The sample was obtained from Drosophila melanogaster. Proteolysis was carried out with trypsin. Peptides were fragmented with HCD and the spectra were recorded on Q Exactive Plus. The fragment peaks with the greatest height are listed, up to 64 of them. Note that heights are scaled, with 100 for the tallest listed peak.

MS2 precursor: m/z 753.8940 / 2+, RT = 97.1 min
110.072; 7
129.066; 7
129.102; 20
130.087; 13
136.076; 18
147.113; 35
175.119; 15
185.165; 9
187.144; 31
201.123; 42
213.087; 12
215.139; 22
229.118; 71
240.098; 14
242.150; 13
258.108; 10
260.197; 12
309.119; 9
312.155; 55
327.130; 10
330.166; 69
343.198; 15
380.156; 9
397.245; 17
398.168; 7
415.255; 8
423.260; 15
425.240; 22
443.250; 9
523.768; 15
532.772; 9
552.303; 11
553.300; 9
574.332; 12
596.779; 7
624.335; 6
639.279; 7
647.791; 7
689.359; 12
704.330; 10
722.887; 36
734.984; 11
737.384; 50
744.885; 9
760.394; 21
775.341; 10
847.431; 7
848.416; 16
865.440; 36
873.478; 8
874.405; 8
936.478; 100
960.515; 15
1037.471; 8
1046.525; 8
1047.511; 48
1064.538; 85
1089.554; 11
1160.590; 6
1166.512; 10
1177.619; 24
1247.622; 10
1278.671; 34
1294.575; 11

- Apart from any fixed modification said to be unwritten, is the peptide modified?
  Negative.

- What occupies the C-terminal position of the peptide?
  Lysine, K.

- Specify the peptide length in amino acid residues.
  It has 13 residues.

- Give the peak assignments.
  129.102,y1-H2O+
130.087,y1-NH3+
136.076,imm Y
147.113,y1+
187.144,int. TI-CO
201.123,a2+
215.139,int. TI
229.118,b2+
242.150,int. IQ
260.197,y2+
312.155,b3-H2O+
330.166,b3+
343.198,int. TIQ
415.255,a4+
423.260,y3+
425.240,b4-H2O+
443.250,b4+
523.768,y9-H2O++
532.772,y9++
552.303,y4+
553.300,b5-H2O+
624.335,b6-H2O+
737.384,y6+
744.885,precursor-H2O++
847.431,y7-H2O+
848.416,y7-NH3+
865.440,y7+
936.478,y8+
1046.525,y9-H2O+
1047.511,y9-NH3+
1064.538,y9+
1160.590,y10-NH3+
1177.619,y10+
1278.671,y11+

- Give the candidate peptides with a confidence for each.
  VETIQAQGQEYIK
Reliability: 99%
Likely co-fragmented peptide: EQSAESLADASLQR [z=2] - y1+ 175.119, b2+ 258.108, y5+ 574.332, y6+ 689.359, y7+ 760.394, y8+ 873.478, y9+ 960.515, y10+ 1089.554, y12+ 1247.622